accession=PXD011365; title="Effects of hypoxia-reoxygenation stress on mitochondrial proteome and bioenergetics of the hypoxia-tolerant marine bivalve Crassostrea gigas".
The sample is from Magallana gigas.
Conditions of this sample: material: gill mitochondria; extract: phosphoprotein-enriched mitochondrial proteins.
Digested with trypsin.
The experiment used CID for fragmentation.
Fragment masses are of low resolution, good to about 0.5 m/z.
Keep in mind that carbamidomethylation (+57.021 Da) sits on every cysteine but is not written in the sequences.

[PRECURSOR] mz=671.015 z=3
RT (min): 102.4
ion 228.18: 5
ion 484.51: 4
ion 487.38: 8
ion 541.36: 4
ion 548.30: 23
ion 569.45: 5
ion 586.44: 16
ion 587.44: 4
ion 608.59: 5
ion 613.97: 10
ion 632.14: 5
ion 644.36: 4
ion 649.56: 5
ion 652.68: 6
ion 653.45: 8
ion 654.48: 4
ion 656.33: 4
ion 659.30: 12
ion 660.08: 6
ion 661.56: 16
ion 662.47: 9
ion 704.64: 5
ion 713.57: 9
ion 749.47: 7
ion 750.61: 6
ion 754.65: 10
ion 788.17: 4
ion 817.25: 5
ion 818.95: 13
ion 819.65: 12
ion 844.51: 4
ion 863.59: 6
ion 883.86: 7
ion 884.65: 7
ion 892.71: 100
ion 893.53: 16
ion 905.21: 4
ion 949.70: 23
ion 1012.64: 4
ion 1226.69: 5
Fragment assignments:
* 228.18 = b2
* 487.38 = y5
* 586.44 = y6
* 587.44 = y6 iso1
* 713.57 = b11++
* 749.47 = y7
* 754.65 = y13++
* 818.95 = y14++
* 863.59 = y8
* 892.71 = y15++
* 949.70 = y16++
Possible identities: {"INFEKLENCNYVVALGK": "99%"}
Modified residues: only the fixed ones
Chemical formula: C90H143N23O27S
Explained intensity: 49%
Observed mass: 2010.023 Da